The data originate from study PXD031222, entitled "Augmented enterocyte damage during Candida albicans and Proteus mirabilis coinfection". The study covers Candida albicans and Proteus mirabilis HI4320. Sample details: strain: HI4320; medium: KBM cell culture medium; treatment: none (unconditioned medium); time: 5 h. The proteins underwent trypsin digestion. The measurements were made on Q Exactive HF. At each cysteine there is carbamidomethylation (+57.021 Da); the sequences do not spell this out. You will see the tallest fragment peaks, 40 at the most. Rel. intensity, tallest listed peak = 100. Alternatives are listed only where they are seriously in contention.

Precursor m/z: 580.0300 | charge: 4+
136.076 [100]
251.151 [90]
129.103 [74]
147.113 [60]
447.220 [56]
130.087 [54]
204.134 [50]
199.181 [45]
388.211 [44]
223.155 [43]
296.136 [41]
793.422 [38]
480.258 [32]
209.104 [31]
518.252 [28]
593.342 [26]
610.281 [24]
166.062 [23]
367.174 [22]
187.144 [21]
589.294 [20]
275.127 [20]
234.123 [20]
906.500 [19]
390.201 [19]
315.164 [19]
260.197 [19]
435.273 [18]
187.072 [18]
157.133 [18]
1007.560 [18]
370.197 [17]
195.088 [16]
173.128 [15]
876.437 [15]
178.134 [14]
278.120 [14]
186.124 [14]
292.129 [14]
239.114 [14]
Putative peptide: LHHIM(ox)LDIHHACVNYGGEGK
Probability: 0.90
Explained intensity: 60%; Source protein: Glutamate dehydrogenase (gdhA, B4F018); Residues: 401-420; Species: Proteus mirabilis; Observed mass: 2316.091 Da; Residues the ladder does not order: L1-H2, I4-D7, I8-N14, G17-E18
Fragment matches:
129.103,y1-H2O
130.087,y1-NH3
136.076,imm(Y)
147.113,y1
186.124,y2-H2O
187.072,internal GE
204.134,y2
209.104,internal HA
223.155,a2
251.151,b2
275.127,internal HH
315.164,y3-H2O
370.197,b3-H2O
388.211,b3
390.201,y4
447.220,y5
610.281,y6
876.437,b7
Probably mixed in: TGHALLHTLYQQNLK (3+, m/z 579.65): y2 260.197, b3 296.136, b4 367.174, b5 480.258, b6 593.342, y6 793.422, y7 906.500, y8 1007.560